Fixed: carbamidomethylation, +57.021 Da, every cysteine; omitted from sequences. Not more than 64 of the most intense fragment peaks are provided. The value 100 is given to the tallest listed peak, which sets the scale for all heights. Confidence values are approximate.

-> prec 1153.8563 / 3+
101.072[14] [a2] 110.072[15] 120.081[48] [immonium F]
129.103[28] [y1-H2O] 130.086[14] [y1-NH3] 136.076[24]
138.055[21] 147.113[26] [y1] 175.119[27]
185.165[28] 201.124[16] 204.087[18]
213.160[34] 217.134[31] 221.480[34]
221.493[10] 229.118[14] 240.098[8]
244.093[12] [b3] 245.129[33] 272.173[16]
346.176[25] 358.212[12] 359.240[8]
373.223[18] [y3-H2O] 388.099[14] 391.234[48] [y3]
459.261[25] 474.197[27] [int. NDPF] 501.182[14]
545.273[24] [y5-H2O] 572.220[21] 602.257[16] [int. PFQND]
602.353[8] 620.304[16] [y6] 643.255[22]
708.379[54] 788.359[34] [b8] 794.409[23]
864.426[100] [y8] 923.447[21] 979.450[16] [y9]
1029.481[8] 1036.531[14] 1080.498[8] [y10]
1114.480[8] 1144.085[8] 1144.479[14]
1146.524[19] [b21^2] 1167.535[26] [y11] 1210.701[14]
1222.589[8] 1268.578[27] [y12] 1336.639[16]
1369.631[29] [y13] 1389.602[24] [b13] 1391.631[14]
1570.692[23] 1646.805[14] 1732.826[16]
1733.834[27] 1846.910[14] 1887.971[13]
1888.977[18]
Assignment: GADPFKGDPFQNDPFAEQQTTSTDPFGGDPFK isolated at M+1
Match probability: 90%
Modified residues: none
Chemical formula: C155H216N38O53
Calculated monoisotopic mass: 3457.5375 Da
Protein match: Epidermal growth factor receptor substrate 15-like 1 (EPS15L1, Q9UBC2)
Taxon: Homo sapiens
Observed mass: 3458.547 Da (M+1 peak)

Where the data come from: The biological source of the sample is Homo sapiens. Recorded for this sample: material: kidney tissue; method: LC-MS/MS, Q Exactive HF. The sample was digested using trypsin. Spectra were acquired by HCD fragmentation.